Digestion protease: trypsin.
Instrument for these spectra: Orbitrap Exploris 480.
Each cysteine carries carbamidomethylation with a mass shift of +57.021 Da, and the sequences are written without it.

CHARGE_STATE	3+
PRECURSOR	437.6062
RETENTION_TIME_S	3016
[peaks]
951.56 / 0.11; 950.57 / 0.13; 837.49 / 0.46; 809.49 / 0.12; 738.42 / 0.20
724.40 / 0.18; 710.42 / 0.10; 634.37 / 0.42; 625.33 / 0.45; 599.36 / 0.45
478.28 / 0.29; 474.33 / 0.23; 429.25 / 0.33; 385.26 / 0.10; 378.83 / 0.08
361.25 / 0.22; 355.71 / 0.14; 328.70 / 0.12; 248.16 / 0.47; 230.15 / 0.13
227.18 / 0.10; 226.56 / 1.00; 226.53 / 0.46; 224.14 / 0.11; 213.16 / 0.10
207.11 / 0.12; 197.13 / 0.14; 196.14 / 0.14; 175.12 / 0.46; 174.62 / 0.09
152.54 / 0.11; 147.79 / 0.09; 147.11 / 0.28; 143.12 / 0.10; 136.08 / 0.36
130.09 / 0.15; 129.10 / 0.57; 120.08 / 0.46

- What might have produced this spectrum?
  LPREELVILTK
Assignment confidence: 95%
Next best: LPREELVIITK (5%)
These differ only by I and L, which have the same mass.

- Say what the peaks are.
  - 147.11: y1
- 248.16: y2
- 361.25: y3
- 474.33: y4
- 599.36: y10^2+
- 625.33: b5
- 738.42: b6
- 837.49: b7
- 950.57: b8
- 129.10: y1-H2O
- 130.09: y1-NH3
- 230.15: y2-H2O
- 175.12: b3-H2O^2+
- 478.28: b4-H2O
- 710.42: a6
- 809.49: a7
- 213.16: internal-LV
- 227.18: internal-IL
- 724.40: internal-PREELV

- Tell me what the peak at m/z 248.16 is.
  At m/z 248.16: y2, corresponding to the last 2 residues (TK), charge 1+.

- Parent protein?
  Aryl-alcohol dehydrogenase (DAEQUDRAFT_728992, A0A165NZ44, Daedalea quercina), residues 85 to 95 (shared; other genes: 4).

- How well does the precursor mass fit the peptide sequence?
  Theoretical m/z 437.6063; mass error -0.1 ppm.